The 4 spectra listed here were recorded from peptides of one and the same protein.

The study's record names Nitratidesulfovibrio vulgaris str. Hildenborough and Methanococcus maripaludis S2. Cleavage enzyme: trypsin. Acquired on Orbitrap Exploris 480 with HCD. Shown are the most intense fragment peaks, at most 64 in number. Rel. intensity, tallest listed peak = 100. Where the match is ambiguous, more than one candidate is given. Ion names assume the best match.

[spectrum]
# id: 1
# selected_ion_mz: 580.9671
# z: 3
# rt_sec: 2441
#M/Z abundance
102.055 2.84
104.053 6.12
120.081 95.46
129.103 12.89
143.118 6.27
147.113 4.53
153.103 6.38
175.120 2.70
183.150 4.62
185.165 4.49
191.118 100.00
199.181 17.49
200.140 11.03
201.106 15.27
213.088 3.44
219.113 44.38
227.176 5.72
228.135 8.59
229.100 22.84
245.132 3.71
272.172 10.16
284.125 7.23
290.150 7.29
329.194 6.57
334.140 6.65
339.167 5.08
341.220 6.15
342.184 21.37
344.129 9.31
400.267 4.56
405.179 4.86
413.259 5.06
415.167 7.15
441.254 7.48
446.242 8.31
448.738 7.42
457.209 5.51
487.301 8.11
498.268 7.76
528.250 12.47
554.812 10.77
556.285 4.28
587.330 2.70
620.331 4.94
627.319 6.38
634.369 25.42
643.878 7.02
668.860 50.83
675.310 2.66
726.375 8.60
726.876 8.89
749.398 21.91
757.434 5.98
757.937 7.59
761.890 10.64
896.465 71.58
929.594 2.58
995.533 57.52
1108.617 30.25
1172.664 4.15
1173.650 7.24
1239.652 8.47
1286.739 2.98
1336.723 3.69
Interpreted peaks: 175.120 -> y1 +R; 272.172 -> y2 +P; 400.267 -> y3 +K; 487.301 -> y4 +S; 634.369 -> y5 +F; 749.398 -> y6 +D; 896.465 -> y7 +F; 448.738 -> y7++; 995.533 -> y8 +V; 498.268 -> y8++; 1108.617 -> y9 +L; 554.812 -> y9++; 1239.652 -> y10 +M; 620.331 -> y10++; 1336.723 -> y11 +P; 668.860 -> y11++; 726.375 -> y12++ +D; 761.890 -> y13++ +A; 219.113 -> b2 +AF; 290.150 -> b3 +A; 405.179 -> b4 +D; 191.118 -> a2; 201.106 -> internal-PM-CO; 213.088 -> internal-DP; 229.100 -> internal-PM; 245.132 -> internal-ML; 284.125 -> internal-ADP; 334.140 -> internal-FAD; 342.184 -> internal-PML; 344.129 -> internal-DPM; 415.167 -> internal-ADPM; 441.254 -> internal-PMLV; 457.209 -> internal-DPML; 104.053 -> imm. M; 120.081 -> imm. F; 726.876 -> y12++ iso1
Peptide matches:
* AFADPMLVFDFSKPR [99%]

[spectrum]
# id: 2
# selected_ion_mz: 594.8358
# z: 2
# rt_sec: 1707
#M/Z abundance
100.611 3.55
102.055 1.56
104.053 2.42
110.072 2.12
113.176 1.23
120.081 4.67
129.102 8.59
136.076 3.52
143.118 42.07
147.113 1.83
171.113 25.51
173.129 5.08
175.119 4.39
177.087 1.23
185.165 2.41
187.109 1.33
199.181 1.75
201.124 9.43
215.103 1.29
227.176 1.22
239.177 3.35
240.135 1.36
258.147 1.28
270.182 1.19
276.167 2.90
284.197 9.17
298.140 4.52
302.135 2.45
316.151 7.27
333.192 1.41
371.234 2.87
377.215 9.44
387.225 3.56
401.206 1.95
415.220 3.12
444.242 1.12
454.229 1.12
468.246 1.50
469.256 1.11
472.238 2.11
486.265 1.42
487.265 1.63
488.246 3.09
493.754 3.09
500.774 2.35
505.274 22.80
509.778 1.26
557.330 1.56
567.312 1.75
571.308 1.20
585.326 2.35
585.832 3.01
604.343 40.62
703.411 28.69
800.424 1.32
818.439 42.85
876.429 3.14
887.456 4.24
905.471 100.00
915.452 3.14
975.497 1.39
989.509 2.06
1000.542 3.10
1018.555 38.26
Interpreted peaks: 175.119 -> y1 +R; 276.167 -> y2 +T; 377.215 -> y3 +T; 505.274 -> y4 +Q; 604.343 -> y5 +V; 703.411 -> y6 +V; 818.439 -> y7 +D; 905.471 -> y8 +S; 1018.555 -> y9 +L; 509.778 -> y9++; 171.113 -> b2 +GI; 284.197 -> b3 +L; 371.234 -> b4 +S; 585.326 -> b6 +DV; 487.265 -> y4-H2O; 488.246 -> y4-NH3; 800.424 -> y7-H2O; 401.206 -> y7-NH3++; 887.456 -> y8-H2O; 1000.542 -> y9-H2O; 500.774 -> y9-H2O++; 468.246 -> b5-H2O; 567.312 -> b6-H2O; 143.118 -> a2; 557.330 -> a6; 585.832 -> p-H2O++; 173.129 -> internal-LS-CO; 187.109 -> internal-DV-CO; 199.181 -> internal-IL-CO; 201.124 -> internal-LS; 215.103 -> internal-DV; 227.176 -> internal-IL; 298.140 -> internal-LSD-H2O; 302.135 -> internal-SDV; 316.151 -> internal-LSD; 415.220 -> internal-LSDV
Peptide matches:
* GILSDVVQTTR [99%]

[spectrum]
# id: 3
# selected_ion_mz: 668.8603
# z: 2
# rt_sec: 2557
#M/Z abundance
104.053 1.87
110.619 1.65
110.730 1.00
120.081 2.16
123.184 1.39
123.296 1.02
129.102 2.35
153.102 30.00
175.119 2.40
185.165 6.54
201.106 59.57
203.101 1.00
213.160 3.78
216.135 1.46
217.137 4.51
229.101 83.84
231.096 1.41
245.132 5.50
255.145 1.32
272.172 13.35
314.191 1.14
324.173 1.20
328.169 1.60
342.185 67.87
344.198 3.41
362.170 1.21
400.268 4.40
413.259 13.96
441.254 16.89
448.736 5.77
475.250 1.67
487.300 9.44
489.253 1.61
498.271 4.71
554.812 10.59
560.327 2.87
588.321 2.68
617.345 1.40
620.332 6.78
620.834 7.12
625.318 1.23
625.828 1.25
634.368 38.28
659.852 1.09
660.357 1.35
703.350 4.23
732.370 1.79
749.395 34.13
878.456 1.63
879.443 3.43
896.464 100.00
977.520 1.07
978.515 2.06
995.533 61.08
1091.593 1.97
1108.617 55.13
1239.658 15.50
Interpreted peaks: 175.119 -> y1 +R; 272.172 -> y2 +P; 400.268 -> y3 +K; 487.300 -> y4 +S; 634.368 -> y5 +F; 749.395 -> y6 +D; 896.464 -> y7 +F; 448.736 -> y7++; 995.533 -> y8 +V; 498.271 -> y8++; 1108.617 -> y9 +L; 554.812 -> y9++; 1239.658 -> y10 +M; 620.332 -> y10++; 229.101 -> b2 +PM; 342.185 -> b3 +L; 441.254 -> b4 +V; 588.321 -> b5 +F; 703.350 -> b6 +D; 255.145 -> y2-NH3; 617.345 -> y5-NH3; 732.370 -> y6-NH3; 878.456 -> y7-H2O; 879.443 -> y7-NH3; 977.520 -> y8-H2O; 978.515 -> y8-NH3; 1091.593 -> y9-NH3; 324.173 -> b3-H2O; 201.106 -> a2; 314.191 -> a3; 413.259 -> a4; 560.327 -> a5; 659.852 -> p-H2O++; 185.165 -> internal-LV-CO; 213.160 -> internal-LV; 216.135 -> internal-SK; 217.137 -> internal-ML-CO; 245.132 -> internal-ML; 362.170 -> internal-VFD; 104.053 -> imm. M; 120.081 -> imm. F; 620.834 -> y10++ iso1; 660.357 -> p-H2O++ iso1
Peptide matches:
* PMLVFDFSKPR [99%]

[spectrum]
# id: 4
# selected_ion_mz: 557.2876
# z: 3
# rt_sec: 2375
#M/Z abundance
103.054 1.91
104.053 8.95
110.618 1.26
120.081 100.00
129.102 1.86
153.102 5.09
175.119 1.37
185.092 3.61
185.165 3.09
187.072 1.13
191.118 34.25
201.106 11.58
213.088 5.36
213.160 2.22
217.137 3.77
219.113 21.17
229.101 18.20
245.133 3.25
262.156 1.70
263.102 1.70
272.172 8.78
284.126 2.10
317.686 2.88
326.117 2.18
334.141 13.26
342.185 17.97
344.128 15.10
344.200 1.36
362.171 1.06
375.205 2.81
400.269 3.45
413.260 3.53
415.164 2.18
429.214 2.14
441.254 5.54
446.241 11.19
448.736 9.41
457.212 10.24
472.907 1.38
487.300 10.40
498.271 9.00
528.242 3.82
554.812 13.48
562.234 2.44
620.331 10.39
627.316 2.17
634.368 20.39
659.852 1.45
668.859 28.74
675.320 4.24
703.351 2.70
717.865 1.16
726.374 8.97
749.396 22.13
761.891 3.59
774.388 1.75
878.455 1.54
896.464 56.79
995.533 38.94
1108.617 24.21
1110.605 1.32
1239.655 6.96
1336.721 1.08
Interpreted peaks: 175.119 -> y1 +R; 272.172 -> y2 +P; 400.269 -> y3 +K; 487.300 -> y4 +S; 634.368 -> y5 +F; 317.686 -> y5++; 749.396 -> y6 +D; 375.205 -> y6++; 896.464 -> y7 +F; 448.736 -> y7++; 995.533 -> y8 +V; 498.271 -> y8++; 1108.617 -> y9 +L; 554.812 -> y9++; 1239.655 -> y10 +M; 620.331 -> y10++; 1336.721 -> y11 +P; 668.859 -> y11++; 446.241 -> y11+++; 726.374 -> y12++ +D; 761.891 -> y13++ +A; 219.113 -> b2 +FA; 334.141 -> b3 +D; 562.234 -> b5 +PM; 675.320 -> b6 +L; 774.388 -> b7 +V; 878.455 -> y7-H2O; 659.852 -> y11-H2O++; 717.865 -> y12-NH3++; 191.118 -> a2; 185.092 -> internal-DP-CO; 185.165 -> internal-LV-CO; 187.072 -> internal-AD; 201.106 -> internal-PM-CO; 213.088 -> internal-DP; 213.160 -> internal-LV; 217.137 -> internal-ML-CO; 229.101 -> internal-PM; 245.133 -> internal-ML; 263.102 -> internal-FD; 284.126 -> internal-ADP; 342.185 -> internal-PML; 344.128 -> internal-DPM; 344.200 -> internal-MLV; 362.171 -> internal-VFD; 415.164 -> internal-ADPM; 441.254 -> internal-PMLV; 457.212 -> internal-DPML; 703.351 -> internal-PMLVFD; 104.053 -> imm. M; 120.081 -> imm. F
Peptide matches:
* FADPMLVFDFSKPR [99%]

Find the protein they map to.
Methyl-coenzyme M reductase subunit alpha (mcrA, Q6LWZ5, Methanococcus maripaludis).

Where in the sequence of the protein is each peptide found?
GILSDVVQTTR (288-298), AFADPMLVFDFSKPR (515-529), FADPMLVFDFSKPR (516-529), PMLVFDFSKPR (519-529).

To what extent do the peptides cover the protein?
5% (26 of 553 residues).